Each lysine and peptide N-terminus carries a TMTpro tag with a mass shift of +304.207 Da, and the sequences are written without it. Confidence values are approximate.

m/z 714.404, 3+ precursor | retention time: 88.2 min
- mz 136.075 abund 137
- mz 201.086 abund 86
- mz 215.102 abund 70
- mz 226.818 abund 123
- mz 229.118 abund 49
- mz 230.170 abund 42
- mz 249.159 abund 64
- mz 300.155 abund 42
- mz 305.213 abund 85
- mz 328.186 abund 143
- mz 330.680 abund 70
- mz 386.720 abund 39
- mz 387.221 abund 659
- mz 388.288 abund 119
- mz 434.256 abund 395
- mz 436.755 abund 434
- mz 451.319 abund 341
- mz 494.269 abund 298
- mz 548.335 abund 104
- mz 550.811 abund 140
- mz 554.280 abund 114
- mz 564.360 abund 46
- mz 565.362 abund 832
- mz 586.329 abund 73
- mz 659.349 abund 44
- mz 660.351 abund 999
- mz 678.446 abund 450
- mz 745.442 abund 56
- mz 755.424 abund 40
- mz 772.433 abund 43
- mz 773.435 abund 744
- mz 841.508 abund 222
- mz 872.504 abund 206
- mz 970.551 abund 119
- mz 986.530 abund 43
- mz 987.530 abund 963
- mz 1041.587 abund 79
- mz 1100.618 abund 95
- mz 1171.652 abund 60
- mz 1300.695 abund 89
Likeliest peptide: EPEIVDLAEYLNK
Confidence: near certain
Chemical formula: C85[13C]14H159N17[15N]4O30 | Share of listed intensity explained: 74% | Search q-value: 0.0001 | Taxon: Bdellovibrio bacteriovorus | Precursor neutral mass: 2140.190 Da | Stretches of unproven order: P2-E3
Ions assigned: 136.075 = Imm-Y, 201.086 = int(AE), 215.102 = int(VD), 229.118 = int(DL), 300.155 = int(DLA), 305.213 = whole tag, 328.186 = int(IVD), 434.256 = b(1), 451.319 = y(1), 548.335 = y(2)-17, 554.280 = int(PEIVD), 565.362 = y(2), 660.351 = b(3), 678.446 = y(3), 745.442 = a(4), 755.424 = b(4)-18, 773.435 = b(4), 841.508 = y(4), 872.504 = b(5), 970.551 = y(5), 987.530 = b(6), 1041.587 = y(6), 1100.618 = b(7), 1171.652 = b(8), 1300.695 = b(9)

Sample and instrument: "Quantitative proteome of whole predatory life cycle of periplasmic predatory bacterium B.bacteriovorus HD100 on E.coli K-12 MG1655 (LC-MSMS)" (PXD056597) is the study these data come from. Sample source (organism): Bdellovibrio bacteriovorus HD100. The sample: strain: HD100 and K-12 MG1655; material: cell pellet; genotype: wild type; medium: Ca/HEPES buffer. The proteins underwent trypsin digestion. Spectra were acquired on Orbitrap Fusion Lumos.